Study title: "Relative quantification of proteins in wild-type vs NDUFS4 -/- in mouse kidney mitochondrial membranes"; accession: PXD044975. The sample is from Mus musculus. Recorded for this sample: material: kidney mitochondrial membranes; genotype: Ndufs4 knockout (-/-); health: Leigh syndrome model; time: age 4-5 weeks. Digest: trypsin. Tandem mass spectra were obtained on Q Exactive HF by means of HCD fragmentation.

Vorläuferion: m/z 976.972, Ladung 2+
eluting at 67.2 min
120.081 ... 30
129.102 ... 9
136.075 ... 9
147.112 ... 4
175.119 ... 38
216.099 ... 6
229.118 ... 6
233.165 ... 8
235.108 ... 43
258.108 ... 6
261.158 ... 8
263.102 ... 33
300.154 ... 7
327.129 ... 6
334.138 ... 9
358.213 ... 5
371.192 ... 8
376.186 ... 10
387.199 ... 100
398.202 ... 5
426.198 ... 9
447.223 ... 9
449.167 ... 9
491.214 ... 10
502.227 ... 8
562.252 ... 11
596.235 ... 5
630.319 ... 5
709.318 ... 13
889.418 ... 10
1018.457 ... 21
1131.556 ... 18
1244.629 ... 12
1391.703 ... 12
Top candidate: DFIDAFLIEMQKDPDR
How sure: 99%
PTMs: none | Theoretical neutral mass: 1951.9350 Da | Share of listed intensity explained: 84% | Bond coverage: 12 of 15 | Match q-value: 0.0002
Ions assigned: {"y1+": 175.119, "y3+": 387.199, "y4+": 502.227, "y5+": 630.319, "y7+": 889.418, "y8+": 1018.457, "y9+": 1131.556, "y10+": 1244.629, "y11+": 1391.703, "b2+": 263.102, "b3+": 376.186, "b4+": 491.214, "b5+": 562.252, "b6+": 709.318, "a2+": 235.108, "int ID": 229.118, "int FI-CO": 233.165, "int FI": 261.158, "int IDA": 300.154, "int DAF": 334.138, "int FIDA": 447.223, "immonium F": 120.081}